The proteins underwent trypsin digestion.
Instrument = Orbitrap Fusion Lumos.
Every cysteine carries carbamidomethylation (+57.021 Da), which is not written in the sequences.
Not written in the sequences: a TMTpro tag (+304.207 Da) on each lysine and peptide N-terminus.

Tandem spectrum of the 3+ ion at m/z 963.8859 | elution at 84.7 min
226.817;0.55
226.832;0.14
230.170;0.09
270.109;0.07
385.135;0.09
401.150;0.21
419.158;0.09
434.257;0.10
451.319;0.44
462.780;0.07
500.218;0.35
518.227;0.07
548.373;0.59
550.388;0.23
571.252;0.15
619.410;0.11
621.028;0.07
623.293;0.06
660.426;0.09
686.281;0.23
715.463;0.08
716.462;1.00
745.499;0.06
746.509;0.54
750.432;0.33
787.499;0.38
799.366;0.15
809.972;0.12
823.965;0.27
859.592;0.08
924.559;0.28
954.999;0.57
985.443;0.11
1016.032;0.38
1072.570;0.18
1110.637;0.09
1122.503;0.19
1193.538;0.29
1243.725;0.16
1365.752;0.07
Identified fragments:
y(1) +K	451.319
y(2) +V	550.388
y(4) +PV	746.509
y(5) +I	859.592
y(9)	1243.725
b(1) +E	434.257
b(3) +LL	660.426
b(7)^2	750.432
b(8)^2 +F	823.965
b(12)^2	1016.032
b(13)^2 +I	1072.570
internal PGD	270.109
internal PGDD	385.135
Rank 1: ELLS[Formyl]KYEFPGDDIPVVK
Confidence in the match: 85%
Formula: C116[13C]21H216N22[15N]6O38; Theoretical neutral mass: 2888.6357 Da; Mass error: +0.1 ppm; Share of listed intensity explained: 32%; Bond coverage: 8 of 16; Protein match: Elongation factor Tu (tuf, Q6MJ00); Position in protein: 156-172; Protein's organism: Bdellovibrio bacteriovorus; Order not shown by the fragments: S4-E7, P9-D12, P14-V15